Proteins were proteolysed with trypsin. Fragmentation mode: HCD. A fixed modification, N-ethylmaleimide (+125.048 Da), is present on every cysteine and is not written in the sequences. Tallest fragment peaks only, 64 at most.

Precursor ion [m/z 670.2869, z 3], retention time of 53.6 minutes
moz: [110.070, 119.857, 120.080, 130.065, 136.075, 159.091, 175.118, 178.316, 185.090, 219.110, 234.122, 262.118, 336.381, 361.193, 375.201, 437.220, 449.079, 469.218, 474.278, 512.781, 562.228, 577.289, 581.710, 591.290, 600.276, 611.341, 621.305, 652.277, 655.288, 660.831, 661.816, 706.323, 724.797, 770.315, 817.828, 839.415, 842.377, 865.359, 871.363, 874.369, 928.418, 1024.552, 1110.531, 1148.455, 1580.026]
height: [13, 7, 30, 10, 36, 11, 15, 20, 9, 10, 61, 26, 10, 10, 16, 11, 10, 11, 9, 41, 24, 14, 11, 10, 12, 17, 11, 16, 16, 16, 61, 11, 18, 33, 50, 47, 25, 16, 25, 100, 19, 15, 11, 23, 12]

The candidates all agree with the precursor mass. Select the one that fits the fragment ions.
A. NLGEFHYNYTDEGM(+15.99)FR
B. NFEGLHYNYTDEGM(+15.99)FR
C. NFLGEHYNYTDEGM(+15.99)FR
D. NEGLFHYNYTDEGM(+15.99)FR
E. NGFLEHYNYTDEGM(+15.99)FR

NFLGEHYNYTDEGM(+15.99)FR, candidate C. Series b and y, matched ions: 7 for A, 9 for B, 11 for C, 7 for D and 7 for E.

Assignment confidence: very high
Assignments: 175.118 -> y1, 469.218 -> y3, 655.288 -> y5, 770.315 -> y6, 871.363 -> y7, 1148.455 -> y9, 724.797 -> y11 2+, 817.828 -> y13 2+, 874.369 -> y14 2+, 262.118 -> b2, 375.201 -> b3, 591.290 -> y5-CH4SO, 865.359 -> y14-H2O 2+, 234.122 -> a2, 110.070 -> immonium H, 120.080 -> immonium F, 136.075 -> immonium Y